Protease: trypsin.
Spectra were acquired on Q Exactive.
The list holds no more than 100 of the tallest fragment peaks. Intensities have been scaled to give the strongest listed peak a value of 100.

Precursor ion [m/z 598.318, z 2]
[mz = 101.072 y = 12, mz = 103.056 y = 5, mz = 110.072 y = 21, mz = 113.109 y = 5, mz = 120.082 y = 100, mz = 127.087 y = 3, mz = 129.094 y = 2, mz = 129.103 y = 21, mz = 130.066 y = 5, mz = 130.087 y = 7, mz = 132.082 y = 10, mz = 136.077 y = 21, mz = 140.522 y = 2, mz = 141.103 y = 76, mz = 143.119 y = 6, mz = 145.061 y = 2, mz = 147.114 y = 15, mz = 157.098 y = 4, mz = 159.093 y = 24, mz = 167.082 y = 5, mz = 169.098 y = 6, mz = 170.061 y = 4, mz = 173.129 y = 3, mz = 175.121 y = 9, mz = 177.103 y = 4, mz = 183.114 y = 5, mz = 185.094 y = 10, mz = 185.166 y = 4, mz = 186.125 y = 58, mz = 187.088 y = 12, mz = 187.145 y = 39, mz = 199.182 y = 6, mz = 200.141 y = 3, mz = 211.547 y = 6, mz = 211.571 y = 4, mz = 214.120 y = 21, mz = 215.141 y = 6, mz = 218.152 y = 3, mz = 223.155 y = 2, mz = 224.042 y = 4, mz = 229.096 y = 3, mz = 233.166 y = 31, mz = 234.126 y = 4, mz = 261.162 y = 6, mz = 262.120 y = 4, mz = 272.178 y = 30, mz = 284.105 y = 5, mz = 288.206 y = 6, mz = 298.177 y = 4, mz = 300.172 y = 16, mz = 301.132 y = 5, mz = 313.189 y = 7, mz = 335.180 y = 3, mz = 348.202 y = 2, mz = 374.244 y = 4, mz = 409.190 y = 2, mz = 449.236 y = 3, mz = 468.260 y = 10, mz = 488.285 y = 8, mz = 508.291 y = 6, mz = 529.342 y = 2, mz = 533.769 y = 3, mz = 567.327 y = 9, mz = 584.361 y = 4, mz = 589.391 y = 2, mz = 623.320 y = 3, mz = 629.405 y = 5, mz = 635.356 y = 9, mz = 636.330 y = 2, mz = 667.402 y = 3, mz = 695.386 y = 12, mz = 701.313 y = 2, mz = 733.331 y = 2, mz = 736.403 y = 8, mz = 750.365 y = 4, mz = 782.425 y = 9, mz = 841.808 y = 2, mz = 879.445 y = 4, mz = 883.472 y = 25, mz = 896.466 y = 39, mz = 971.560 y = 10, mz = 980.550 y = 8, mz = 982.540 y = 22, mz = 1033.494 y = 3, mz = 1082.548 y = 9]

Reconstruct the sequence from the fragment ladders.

The precursor has m/z 598.318 and charge 2+, which gives a neutral mass of 1194.621 Da.

From the C-terminus, the y series, with water plus one proton (19.018) as its origin:
y1 147.114: +128.096 = K
y3 374.244: +227.130 = a gap that may be A + R, or L/I + N, or Q + V (this step gives no order)
y4 488.285: +114.041 = N
y5 635.356: +147.071 = F
y6 782.425: +147.069 = F
y7 896.466: +114.041 = N
y8 1082.548: +186.082 = W
From the end of the y ladder to the whole peptide (MH+): 113.08 = L/I

Reading, N- to C-terminus: LWNFFN[gap 227.130]K (unresolved stretches are given as masses). I and L are not distinguished.

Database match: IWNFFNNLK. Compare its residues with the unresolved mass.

NL weighs 227.127, for the gap of 227.130.
Total: 1194.619 Da calculated, 1194.621 Da from the precursor.

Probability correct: 0.99
Peak annotations:
  147.114 y1
  374.244 y3
  488.285 y4
  635.356 y5
  782.425 y6
  896.466 y7
  1082.548 y8
  300.172 b2
  129.103 y1-H2O
  130.087 y1-NH3
  879.445 y7-NH3
  272.178 a2
  409.190 int(NFF)
  120.082 imm F
  159.093 imm W